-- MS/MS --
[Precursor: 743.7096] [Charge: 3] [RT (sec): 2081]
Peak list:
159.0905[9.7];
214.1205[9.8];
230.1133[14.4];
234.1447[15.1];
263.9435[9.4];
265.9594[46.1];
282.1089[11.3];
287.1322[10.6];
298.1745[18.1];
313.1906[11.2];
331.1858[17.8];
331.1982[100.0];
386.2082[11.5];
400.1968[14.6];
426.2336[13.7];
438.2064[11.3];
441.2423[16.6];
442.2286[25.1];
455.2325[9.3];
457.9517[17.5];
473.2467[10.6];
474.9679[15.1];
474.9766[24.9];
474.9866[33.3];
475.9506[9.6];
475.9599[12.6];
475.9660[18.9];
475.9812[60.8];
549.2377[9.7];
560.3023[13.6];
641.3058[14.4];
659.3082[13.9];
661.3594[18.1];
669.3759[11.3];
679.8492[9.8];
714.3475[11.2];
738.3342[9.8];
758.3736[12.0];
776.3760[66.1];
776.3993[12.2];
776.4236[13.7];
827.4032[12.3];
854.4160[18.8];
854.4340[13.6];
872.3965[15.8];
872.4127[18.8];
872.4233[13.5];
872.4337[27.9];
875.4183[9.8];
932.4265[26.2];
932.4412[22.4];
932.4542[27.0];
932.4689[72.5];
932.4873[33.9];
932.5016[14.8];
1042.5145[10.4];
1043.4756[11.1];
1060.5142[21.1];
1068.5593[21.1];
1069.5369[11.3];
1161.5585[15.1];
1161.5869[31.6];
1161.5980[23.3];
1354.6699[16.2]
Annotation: 234.1447: y2; 331.1982: y3; 560.3023: y5; 661.3594: y6; 331.1858: y6^2; 776.3760: y7; 932.4689: y9; 1060.5142: y10; 1161.5869: y11; 758.3736: y15^2; 214.1205: b2; 400.1968: b3; 714.3475: b6; 872.4233: b8; 1068.5593: b10; 1354.6699: b13; 313.1906: y3-H2O; 441.2423: y4-H2O; 442.2286: y4-NH3; 1042.5145: y10-H2O; 854.4160: b8-H2O; 230.1133: int(TQ); 287.1322: int(TQG); 298.1745: int(TPV); 426.2336: int(PVTQ); 159.0905: imm W
Leading candidate: VNWKADGTPVTQGVDTTQPSK 0.99
Monoisotopic mass: 2228.1073 Da; Precursor neutral mass: 2228.107 Da; Order taken from the database: V1-N2, K4-D6, G7-T8, P9-V10, T17-Q18, S20-K21

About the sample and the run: Enzyme: trypsin.